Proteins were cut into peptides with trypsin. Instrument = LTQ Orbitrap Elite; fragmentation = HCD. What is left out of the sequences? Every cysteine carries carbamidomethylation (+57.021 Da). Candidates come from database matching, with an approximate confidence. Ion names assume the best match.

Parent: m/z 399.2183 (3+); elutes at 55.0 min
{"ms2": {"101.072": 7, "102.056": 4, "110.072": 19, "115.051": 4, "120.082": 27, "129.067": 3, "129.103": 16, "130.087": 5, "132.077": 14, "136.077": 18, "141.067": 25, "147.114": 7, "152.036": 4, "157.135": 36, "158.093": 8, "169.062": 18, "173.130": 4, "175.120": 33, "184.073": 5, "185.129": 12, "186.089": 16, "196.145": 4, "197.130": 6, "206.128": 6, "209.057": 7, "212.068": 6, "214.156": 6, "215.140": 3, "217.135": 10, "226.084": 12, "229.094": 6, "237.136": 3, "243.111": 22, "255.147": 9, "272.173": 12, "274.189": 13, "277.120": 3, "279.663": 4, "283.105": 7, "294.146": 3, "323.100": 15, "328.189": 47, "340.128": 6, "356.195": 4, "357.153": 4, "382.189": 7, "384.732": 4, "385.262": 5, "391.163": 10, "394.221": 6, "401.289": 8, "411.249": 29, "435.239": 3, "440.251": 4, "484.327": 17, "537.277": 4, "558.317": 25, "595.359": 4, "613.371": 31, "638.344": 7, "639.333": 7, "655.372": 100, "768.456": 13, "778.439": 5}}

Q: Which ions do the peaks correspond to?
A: 175.12: y1 +R, 274.19: y2 +V, 411.25: y3 +H, 206.13: y3++, 558.32: y4 +F, 279.66: y4++, 655.37: y5 +P, 328.19: y5++, 768.46: y6 +L, 384.73: y6++, 186.09: b2 +AN, 394.22: y3-NH3, 638.34: y5-NH3, 440.25: y7-NH3++, 169.06: b2-NH3, 283.11: b3-NH3, 158.09: a2, 229.09: int NN, 237.14: int HV, 243.11: int NQ, 356.20: int NQL, 357.15: int NNQ, 382.19: int PFH, 101.07: imm. Q, 110.07: imm. H, 120.08: imm. F

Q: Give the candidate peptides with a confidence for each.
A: {"ANNQLPFHVR": "99%"}

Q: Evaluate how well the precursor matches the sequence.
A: Calculation gives m/z 399.2159, hence an error of +6.1 ppm.

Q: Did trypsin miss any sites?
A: No missed sites.

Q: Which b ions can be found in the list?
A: b2.